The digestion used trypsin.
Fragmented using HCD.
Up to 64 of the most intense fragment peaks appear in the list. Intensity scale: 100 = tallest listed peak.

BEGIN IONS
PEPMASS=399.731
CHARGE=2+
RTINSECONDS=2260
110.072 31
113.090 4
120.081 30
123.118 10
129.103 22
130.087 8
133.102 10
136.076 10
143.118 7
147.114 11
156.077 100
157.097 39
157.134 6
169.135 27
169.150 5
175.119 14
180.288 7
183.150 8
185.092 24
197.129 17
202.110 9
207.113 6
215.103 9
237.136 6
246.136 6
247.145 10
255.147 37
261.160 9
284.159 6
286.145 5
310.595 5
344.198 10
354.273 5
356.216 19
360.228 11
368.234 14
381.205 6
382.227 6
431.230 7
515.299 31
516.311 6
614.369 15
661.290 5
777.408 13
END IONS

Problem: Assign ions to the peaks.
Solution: 156.077: y1 | 255.147: y2 | 368.234: y3 | 515.299: y4 | 614.369: y5 | 356.216: y6++ | 185.092: b2 | 284.159: b3 | 431.230: b4 | 237.136: y2-H2O | 157.097: a2 | 169.135: internal PV-CO | 197.129: internal PV | 247.145: internal VF | 261.160: internal FI | 344.198: internal PVF | 360.228: internal VFI | 110.072: imm H | 120.081: imm F

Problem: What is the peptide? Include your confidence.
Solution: SPVFIVH
Est. probability: 99%